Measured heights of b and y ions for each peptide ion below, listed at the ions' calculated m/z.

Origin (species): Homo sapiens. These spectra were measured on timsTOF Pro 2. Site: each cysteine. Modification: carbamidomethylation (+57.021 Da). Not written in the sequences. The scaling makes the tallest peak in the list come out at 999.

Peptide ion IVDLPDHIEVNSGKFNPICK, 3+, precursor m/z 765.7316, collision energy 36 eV
pico 307.143 intens. 573 <y2>
pico 328.187 intens. 999 <b3>
pico 389.699 intens. 360 <y6(2+)>
pico 517.280 intens. 586 <y4>
pico 525.774 intens. 306 <y9(2+)>
pico 582.795 intens. 586 <y10(2+)>
pico 631.323 intens. 426 <y5>
pico 632.329 intens. 919 <y11(2+)>
pico 653.350 intens. 733 <b6>
pico 666.843 intens. 306 <b12(2+)>
pico 695.354 intens. 813 <b13(2+)>
pico 696.851 intens. 613 <y12(2+)>
pico 759.402 intens. 519 <b14(2+)>
pico 778.392 intens. 679 <y6>
pico 790.409 intens. 533 <b7>
pico 879.436 intens. 133 <y15(2+)>
pico 889.957 intens. 599 <b16(2+)>
pico 906.487 intens. 573 <y7>
pico 927.962 intens. 919 <y16(2+)>
pico 984.504 intens. 639 <y17(2+)>
pico 995.026 intens. 653 <b18(2+)>
pico 1032.536 intens. 133 <b9>
pico 1042.017 intens. 866 <y18(2+)>
pico 1050.540 intens. 146 <y9>
pico 1091.552 intens. 346 <y19(2+)>
pico 1131.604 intens. 146 <b10>
pico 1164.583 intens. 400 <y10>
pico 1245.647 intens. 613 <b11>
pico 1263.651 intens. 160 <y11>
pico 1389.701 intens. 346 <b13>

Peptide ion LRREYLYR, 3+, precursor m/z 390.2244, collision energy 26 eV
pico 213.650 intens. 515 <b3(2+)>
pico 278.172 intens. 999 <b4(2+)>
pico 338.182 intens. 876 <y2>
pico 359.703 intens. 412 <b5(2+)>
pico 416.245 intens. 659 <b6(2+)>
pico 450.240 intens. 546 <y6(2+)>
pico 451.266 intens. 227 <y3>
pico 497.777 intens. 669 <b7(2+)>
pico 614.330 intens. 536 <y4>
pico 743.372 intens. 999 <y5>

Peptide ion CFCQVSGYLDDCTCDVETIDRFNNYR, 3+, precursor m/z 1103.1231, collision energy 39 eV
pico 308.106 intens. 375 <b2>
pico 468.137 intens. 250 <b3>
pico 596.196 intens. 553 <b4>
pico 695.264 intens. 767 <b5>
pico 771.371 intens. 410 <y12(2+)>
pico 839.317 intens. 999 <b7>
pico 981.925 intens. 178 <y15(2+)>
pico 1096.952 intens. 856 <y17(2+)>
pico 1115.465 intens. 464 <b9>
pico 1263.537 intens. 553 <y20(2+)>
pico 1307.053 intens. 928 <y21(2+)>
pico 1356.587 intens. 410 <y22(2+)>
pico 1420.616 intens. 410 <y23(2+)>
pico 1500.631 intens. 571 <y24(2+)>

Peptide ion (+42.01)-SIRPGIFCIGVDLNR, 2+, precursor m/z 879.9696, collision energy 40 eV
pico 399.235 intens. 999 <b3>
pico 496.288 intens. 980 <b4>
pico 517.273 intens. 407 <y4>
pico 673.363 intens. 684 <y6>
pico 786.447 intens. 481 <y7>
pico 973.492 intens. 740 <b8>
pico 1086.576 intens. 537 <b9>
pico 1263.651 intens. 703 <y11>
pico 1360.704 intens. 851 <y12>

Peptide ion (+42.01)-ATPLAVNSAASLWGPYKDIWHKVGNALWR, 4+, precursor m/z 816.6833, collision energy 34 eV
pico 312.155 intens. 723 <b3>
pico 425.239 intens. 706 <b4>
pico 496.277 intens. 586 <b5>
pico 540.807 intens. 655 <y9(2+)>
pico 633.846 intens. 413 <y10(2+)>
pico 659.362 intens. 413 <y5>
pico 690.388 intens. 482 <y11(2+)>
pico 716.384 intens. 362 <y6>
pico 811.949 intens. 190 <y13(2+)>
pico 815.452 intens. 465 <y7>
pico 885.465 intens. 396 <b17(2+)>
pico 938.494 intens. 448 <b10>
pico 942.007 intens. 362 <y15(2+)>
pico 943.547 intens. 448 <y8>
pico 970.518 intens. 999 <y16(2+)>
pico 1063.558 intens. 792 <y17(2+)>
pico 1080.606 intens. 431 <y9>
pico 1163.616 intens. 207 <y19(2+)>
pico 1199.134 intens. 689 <y20(2+)>
pico 1266.685 intens. 172 <y10>
pico 1278.169 intens. 396 <y22(2+)>
pico 1420.243 intens. 431 <y25(2+)>

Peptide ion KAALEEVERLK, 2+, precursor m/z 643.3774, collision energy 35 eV
pico 271.176 intens. 155 <b3>
pico 384.261 intens. 830 <b4>
pico 416.298 intens. 971 <y3>
pico 513.303 intens. 183 <b5>
pico 545.341 intens. 422 <y4>
pico 642.346 intens. 141 <b6>
pico 644.409 intens. 929 <y5>
pico 773.452 intens. 422 <y6>
pico 902.494 intens. 999 <y7>
pico 1015.578 intens. 310 <y8>
pico 1026.558 intens. 141 <b9>
pico 1086.615 intens. 676 <y9>
pico 1157.652 intens. 436 <y10>

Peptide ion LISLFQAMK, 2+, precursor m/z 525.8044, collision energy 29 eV
pico 314.207 intens. 146 <b3>
pico 349.190 intens. 266 <y3>
pico 477.249 intens. 266 <y4>
pico 624.317 intens. 613 <y5>
pico 737.401 intens. 386 <y6>
pico 824.433 intens. 999 <y7>
pico 937.518 intens. 293 <y8>

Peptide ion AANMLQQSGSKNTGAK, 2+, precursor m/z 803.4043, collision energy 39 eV
pico 257.124 intens. 657 <b3>
pico 275.171 intens. 657 <y3>
pico 376.219 intens. 479 <y4>
pico 388.165 intens. 999 <b4>
pico 490.262 intens. 643 <y5>
pico 501.249 intens. 958 <b5>
pico 618.357 intens. 370 <y6>
pico 629.308 intens. 958 <b6>
pico 705.389 intens. 137 <y7>
pico 757.366 intens. 698 <b7>
pico 762.410 intens. 410 <y8>
pico 844.398 intens. 301 <b8>
pico 849.442 intens. 780 <y9>
pico 977.501 intens. 630 <y10>
pico 988.452 intens. 643 <b10>
pico 1105.560 intens. 876 <y11>
pico 1116.547 intens. 287 <b11>
pico 1218.644 intens. 561 <y12>
pico 1230.590 intens. 164 <b12>
pico 1331.637 intens. 150 <b13>
pico 1349.684 intens. 150 <y13>
pico 1388.659 intens. 493 <b14>
pico 1459.696 intens. 329 <b15>

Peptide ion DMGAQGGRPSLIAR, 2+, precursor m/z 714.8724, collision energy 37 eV
pico 304.096 intens. 736 <b3>
pico 656.409 intens. 579 <y6>
pico 773.336 intens. 605 <b8>
pico 957.421 intens. 999 <b10>
pico 1254.626 intens. 263 <b13>